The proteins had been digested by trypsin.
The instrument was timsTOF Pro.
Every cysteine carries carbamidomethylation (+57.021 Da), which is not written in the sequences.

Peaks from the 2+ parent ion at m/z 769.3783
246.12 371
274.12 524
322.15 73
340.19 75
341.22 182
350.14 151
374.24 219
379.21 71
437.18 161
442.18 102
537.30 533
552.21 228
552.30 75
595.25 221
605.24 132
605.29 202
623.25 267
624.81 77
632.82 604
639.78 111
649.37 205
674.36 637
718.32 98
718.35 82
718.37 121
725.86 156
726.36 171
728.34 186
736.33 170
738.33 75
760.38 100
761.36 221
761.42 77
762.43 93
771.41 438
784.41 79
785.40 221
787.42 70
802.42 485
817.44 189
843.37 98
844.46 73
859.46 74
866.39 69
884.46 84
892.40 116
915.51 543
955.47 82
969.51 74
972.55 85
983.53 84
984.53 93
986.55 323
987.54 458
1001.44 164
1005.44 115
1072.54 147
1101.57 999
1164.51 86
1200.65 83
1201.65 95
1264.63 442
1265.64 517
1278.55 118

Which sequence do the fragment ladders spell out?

Taking the precursor at m/z 769.3783 with its charge of 2+, we get a neutral mass of 1536.742 Da.

y ions, from the C-terminus, starting at water plus a proton (19.018):
y 374.24: +355.22 = an unassigned stretch
y 537.30: +163.06 = Y
y 674.36: +137.06 = H
y 802.42: +128.06 = Q
y 915.51: +113.09 = L/I
y 986.55: +71.04 = A
y 1101.57: +115.02 = D
y 1264.63: +163.06 = Y
MH+ exceeds the last y ion by 273.12, corresponding to a gap that fits C(+57.02) + L/I, or S + W (order open)

b-ion series, N-terminus onward, starting at 1.007 (a proton):
b2 274.12: +273.11 = a gap that fits C(+57.02) + L/I, or S + W (order open)
b3 437.18: +163.06 = Y
b4 552.21: +115.03 = D
b5 623.25: +71.04 = A
b6 736.33: +113.08 = L/I
b8 1001.44: +265.11 = a gap that fits H + Q (order open)
b9 1164.51: +163.07 = Y
b10 1278.55: +114.04 = N
From the last b ion up to MH+ less water: 241.19 = a gap that fits K + L/I (order open)

So far the sequence reads (273.11 Da)YDALQHYN(241.19 Da), with masses in place of the unread parts. Leu and Ile weigh the same, so both are written L.

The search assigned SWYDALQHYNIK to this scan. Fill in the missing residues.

Gap 273.11 -> SW (273.111)
Gap 241.19 -> IK (241.179)
Whole peptide: calculated 1536.736 Da, measured 1536.742.

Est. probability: 99%
Fragment matches: 374.24 = y3 | 537.30 = y4 | 674.36 = y5 | 802.42 = y6 | 915.51 = y7 | 986.55 = y8 | 1101.57 = y9 | 1264.63 = y10 | 632.82 = y10^2 | 725.86 = y11^2 | 274.12 = b2 | 437.18 = b3 | 552.21 = b4 | 623.25 = b5 | 736.33 = b6 | 1001.44 = b8 | 1164.51 = b9 | 1278.55 = b10 | 639.78 = b10^2 | 785.40 = y6-NH3 | 969.51 = y8-NH3 | 605.24 = b5-H2O | 718.32 = b6-H2O | 246.12 = a2 | 595.25 = a5 | 379.21 = int(LQH) | 726.36 = y11^2 iso1 | 1265.64 = y10 iso1